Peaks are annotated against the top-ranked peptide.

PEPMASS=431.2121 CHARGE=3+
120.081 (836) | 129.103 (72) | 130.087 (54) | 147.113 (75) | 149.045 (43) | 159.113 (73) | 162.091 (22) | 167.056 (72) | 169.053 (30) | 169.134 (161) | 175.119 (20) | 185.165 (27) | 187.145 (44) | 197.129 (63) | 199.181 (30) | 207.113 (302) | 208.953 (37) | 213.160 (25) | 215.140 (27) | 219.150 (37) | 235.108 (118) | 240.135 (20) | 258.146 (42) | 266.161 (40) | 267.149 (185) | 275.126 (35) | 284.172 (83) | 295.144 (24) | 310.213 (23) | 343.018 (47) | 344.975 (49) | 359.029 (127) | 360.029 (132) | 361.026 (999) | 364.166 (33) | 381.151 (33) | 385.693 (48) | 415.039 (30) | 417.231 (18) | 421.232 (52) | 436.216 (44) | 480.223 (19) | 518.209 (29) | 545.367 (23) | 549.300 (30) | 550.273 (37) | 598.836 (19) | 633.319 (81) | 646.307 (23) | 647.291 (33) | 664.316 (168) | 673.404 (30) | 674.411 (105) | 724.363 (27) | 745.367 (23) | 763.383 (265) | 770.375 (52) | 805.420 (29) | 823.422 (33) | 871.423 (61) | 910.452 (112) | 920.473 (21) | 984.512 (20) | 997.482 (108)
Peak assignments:
* 120.081 = Imm-F
* 763.383 = y6
* 267.149 = a2
* 664.316 = y5
* 910.452 = y7
* 997.482 = y8
* 284.172 = y2
* 147.113 = y1
* 129.103 = y1-18
* 130.087 = y1-17
* 421.232 = y3
* 266.161 = y2-18
* 550.273 = y4
* 647.291 = y5-17
* 364.166 = b3-18
* 381.151 = NEH internal
* 518.209 = NEHH internal
* 295.144 = b2
* 646.307 = y5-18
* 745.367 = y6-18
* 480.223 = VNEH internal
Best match: FFSFVNEHHK (confidence 0.99)
Modifications: none; Molecular formula: C62H82N16O15; Theoretical neutral mass: 1290.6146 Da; Cleavages seen: 8 of 9; Protein match: Protein DIS3 homolog (LOC113500872, A0A7E5WAB7); Residues: 119-128; Species: Trichoplusia ni

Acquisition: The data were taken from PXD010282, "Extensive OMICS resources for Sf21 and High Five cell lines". Organisms in this study: Spodoptera frugiperda and Trichoplusia ni. Sample details: strain: High Five; material: cells; extract: tryptic peptides, high pH reversed-phase prefractionated; method: MaxQuant Andromeda peak list, HCD FTMS. Cleavage enzyme: trypsin. Fragment m/z values are singly charged equivalents where a charge could be assigned, and as recorded otherwise.